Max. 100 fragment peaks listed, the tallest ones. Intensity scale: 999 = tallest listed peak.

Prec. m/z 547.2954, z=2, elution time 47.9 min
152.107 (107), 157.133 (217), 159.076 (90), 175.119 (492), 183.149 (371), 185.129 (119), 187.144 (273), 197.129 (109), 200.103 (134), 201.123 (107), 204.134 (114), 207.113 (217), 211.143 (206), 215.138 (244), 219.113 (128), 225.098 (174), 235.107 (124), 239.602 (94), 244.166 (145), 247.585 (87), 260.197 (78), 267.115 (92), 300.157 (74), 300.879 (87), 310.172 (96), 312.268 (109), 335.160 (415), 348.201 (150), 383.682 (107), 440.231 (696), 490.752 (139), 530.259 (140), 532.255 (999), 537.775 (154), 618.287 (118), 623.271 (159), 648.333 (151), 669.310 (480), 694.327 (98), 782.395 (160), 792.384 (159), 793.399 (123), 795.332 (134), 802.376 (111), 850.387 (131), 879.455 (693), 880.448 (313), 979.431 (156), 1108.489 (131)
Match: LTPLHPMER
Certainty: 99%
Molecular formula: C48H80N14O13S
Intensity explained: 54%
From protein: Transcription termination factor Rho (rho, O67031)
Order taken from the database: P6-E8
Fragment annotation: 532.255 y4, 440.231 y7^2, 879.455 y7, 175.119 y1, 669.310 y5, 335.160 y5^2, 183.149 PL-28 internal, 187.144 a2, 215.138 b2, 211.143 PL internal, 782.395 y6, 348.201 PLH internal, 490.752 y8^2, 197.129 b2-18

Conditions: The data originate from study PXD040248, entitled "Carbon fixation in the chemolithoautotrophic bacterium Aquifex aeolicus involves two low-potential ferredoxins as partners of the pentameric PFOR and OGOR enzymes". Taxon: Aquifex aeolicus. Recorded for this sample: strain: VF5; material: cells; medium: SME mineral medium with thiosulfate under H2/CO2; time: late exponential phase; extract: total protein extract (5% SDS), S-Trap digestion. Digested with trypsin. Spectra from Q Exactive, fragmentation method HCD.